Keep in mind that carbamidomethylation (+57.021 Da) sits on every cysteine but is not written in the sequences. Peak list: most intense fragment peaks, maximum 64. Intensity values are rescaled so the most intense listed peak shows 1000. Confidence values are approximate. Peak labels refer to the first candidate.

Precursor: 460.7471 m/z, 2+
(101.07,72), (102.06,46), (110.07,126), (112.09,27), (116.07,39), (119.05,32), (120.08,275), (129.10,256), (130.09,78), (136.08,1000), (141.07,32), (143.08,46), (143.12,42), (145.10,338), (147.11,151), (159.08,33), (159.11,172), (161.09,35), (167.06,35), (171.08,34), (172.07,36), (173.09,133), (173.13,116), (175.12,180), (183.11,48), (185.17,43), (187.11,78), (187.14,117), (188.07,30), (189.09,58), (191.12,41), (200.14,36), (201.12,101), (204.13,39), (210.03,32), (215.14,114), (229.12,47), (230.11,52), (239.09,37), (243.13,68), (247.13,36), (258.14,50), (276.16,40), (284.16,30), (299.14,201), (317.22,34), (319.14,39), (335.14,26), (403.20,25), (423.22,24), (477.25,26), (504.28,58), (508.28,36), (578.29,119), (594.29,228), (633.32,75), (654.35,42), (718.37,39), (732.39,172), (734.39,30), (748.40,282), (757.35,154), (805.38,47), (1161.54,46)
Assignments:
147.11 y1 +K
204.13 y2 +G
317.22 y3 +L
477.25 y4 +C
578.29 y5 +T
748.40 y7 +GI
173.09 b2 +TA
230.11 b3 +G
129.10 y1-H2O
130.09 y1-NH3
187.11 y2-NH3
145.10 a2
Assignment: TAGITCLGK
Chance of being right: 0.99
PTMs: only the fixed ones; Theoretical neutral mass: 919.4797 Da; Mass error: -0.1 ppm; Cleavages seen: 7 of 8; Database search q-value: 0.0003; Species: Trypanosoma brucei; Precursor neutral mass: 919.480 Da; Residues the ladder does not order: T1-A2

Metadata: The origin of the sample is Trypanosoma brucei. The sample: material: cells; time: bloodstream form. Protease for the digest: trypsin. For these measurements the instrument was Q Exactive. The peak lists were processed by MaxQuant, which moves fragments of known charge to their 1+ m/z.